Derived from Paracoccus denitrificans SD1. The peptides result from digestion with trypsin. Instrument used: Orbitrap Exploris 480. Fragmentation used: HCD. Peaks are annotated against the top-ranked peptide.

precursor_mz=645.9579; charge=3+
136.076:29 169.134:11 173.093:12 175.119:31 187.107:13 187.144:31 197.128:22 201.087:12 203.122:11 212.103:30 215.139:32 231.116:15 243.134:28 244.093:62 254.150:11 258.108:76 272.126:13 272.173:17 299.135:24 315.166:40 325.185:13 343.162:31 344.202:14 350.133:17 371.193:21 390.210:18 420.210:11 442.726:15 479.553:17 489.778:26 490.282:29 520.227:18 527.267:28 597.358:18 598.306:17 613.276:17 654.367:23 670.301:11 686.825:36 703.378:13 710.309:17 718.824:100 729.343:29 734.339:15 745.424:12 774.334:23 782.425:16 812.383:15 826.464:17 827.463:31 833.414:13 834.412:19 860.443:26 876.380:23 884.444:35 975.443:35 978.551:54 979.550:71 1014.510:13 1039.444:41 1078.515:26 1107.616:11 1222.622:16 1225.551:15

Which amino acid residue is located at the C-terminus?
R = arginine.

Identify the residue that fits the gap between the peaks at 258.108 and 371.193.
The interval measures 113.085 and matches leucine or isoleucine (L/I), residue mass 113.084.

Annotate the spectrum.
y1 +R	175.119
y4 +SGA	390.210
y5 +H	527.267
y6 +A	598.306
y7 +M	729.343
y8 +M[Oxidation]	876.380
y9 +Y	1039.444
y9 2+	520.227
y11 +SV	1225.551
y11 2+	613.276
y12 2+ +N	670.301
y13 2+ +P	718.824
b3 +GAE	258.108
b4 +L	371.193
y8-CH4SO	812.383
y9-CH4SO	975.443
y13-CH4SO 2+	686.825
y13-NH3 2+	710.309
y14-H2O 2+	774.334
internal PNS	299.135
imm(Y)	136.076

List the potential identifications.
1. GAELEPNSVYM[Oxidation]MAHSGAR, 90%
2. GAELEPNSVYMM[Oxidation]AHSGAR, 5%
Localization is not certain.

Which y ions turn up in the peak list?
y1, y4, y5, y6, y7, y8, y9, y11, y12 and y13.

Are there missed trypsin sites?
No missed sites.